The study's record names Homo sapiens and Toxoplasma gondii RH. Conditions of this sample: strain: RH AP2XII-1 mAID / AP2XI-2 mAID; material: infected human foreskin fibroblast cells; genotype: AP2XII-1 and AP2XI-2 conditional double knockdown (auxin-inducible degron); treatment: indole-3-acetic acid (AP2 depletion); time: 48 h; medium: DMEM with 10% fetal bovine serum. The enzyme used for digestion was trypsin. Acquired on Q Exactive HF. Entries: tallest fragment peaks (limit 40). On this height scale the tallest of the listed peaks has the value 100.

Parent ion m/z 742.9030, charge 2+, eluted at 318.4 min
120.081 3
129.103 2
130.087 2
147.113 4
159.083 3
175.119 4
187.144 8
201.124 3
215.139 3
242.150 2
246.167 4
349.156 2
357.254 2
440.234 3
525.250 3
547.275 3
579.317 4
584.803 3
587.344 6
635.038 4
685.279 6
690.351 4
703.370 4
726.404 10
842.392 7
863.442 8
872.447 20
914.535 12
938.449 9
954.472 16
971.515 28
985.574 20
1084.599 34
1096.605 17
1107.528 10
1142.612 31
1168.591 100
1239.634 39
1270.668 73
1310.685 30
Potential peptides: {"TLGEIVTFVADAVK, carrying a sodium ion in place of a proton (+21.982 Da) at an undetermined site": "90%"}
Interpreted peaks: 120.081 = F immonium, 129.103 = y1-H2O, 130.087 = y1-NH3, 147.113 = y1, 187.144 = a2, 201.124 = VT internal, 215.139 = b2, 872.447 = y8, 971.515 = y9, 1084.599 = y10, 1168.591 = b11, 1239.634 = b12, 1270.668 = y12